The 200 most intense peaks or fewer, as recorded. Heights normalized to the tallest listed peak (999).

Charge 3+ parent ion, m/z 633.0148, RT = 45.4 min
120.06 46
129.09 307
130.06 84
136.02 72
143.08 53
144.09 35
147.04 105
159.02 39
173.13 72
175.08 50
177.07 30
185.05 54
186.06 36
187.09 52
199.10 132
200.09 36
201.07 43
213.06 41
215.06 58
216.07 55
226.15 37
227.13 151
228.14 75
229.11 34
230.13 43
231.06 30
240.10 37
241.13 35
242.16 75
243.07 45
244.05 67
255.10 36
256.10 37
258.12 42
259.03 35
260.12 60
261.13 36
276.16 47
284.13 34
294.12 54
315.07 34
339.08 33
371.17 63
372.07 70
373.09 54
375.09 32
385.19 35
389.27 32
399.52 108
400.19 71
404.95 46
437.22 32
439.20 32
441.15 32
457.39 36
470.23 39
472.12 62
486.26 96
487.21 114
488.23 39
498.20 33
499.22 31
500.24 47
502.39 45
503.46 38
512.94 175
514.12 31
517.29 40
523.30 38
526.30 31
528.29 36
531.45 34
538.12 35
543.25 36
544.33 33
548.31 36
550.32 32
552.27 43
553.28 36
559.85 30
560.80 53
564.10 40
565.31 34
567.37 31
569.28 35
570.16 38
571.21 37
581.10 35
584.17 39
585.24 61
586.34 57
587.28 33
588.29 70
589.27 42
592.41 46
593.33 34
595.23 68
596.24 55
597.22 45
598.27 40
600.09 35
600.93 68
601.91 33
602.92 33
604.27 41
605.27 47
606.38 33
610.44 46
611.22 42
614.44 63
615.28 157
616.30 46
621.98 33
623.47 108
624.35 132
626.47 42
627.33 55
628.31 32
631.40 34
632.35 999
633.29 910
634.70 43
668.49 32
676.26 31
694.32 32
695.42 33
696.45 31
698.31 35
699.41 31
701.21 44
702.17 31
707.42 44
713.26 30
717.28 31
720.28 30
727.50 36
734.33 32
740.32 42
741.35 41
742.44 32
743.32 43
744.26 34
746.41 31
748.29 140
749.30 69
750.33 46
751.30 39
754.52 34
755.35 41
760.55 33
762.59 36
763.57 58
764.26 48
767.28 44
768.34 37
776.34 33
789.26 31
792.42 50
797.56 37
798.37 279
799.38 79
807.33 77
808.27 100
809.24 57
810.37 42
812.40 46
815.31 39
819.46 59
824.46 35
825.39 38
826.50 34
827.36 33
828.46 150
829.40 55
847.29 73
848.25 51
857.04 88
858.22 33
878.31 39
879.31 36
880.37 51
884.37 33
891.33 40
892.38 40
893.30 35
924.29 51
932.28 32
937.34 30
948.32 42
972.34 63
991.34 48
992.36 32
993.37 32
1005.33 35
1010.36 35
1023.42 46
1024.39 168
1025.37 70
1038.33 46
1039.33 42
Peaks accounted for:
- y1-H2O, 129.09
- y1, 147.04
- y2, 260.12
- y3, 389.27
- y4, 486.26
- y8^2+, 487.21
- y5, 615.28
- y5 13C, 616.30
- y6, 743.32
- b7, 812.40
- y14^2+, 828.46
Potential peptides: {"LKELQEAINDKEPEIK": "near certain, 99%"}
Intensity explained: 10% | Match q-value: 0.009 | Source protein: Dystonin-like (A0A913WYD5) | Taxon: Exaiptasia diaphana | Measured neutral mass: 1896.023 Da

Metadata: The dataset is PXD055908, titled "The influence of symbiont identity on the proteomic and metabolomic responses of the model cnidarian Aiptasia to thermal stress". The sample is from Exaiptasia diaphana. The sample: material: host tissue fraction (symbionts removed). Proteins were digested with trypsin. Fragmentation was carried out by HCD, with Orbitrap Fusion Lumos as the instrument. Fragment tolerance: 0.5 m/z.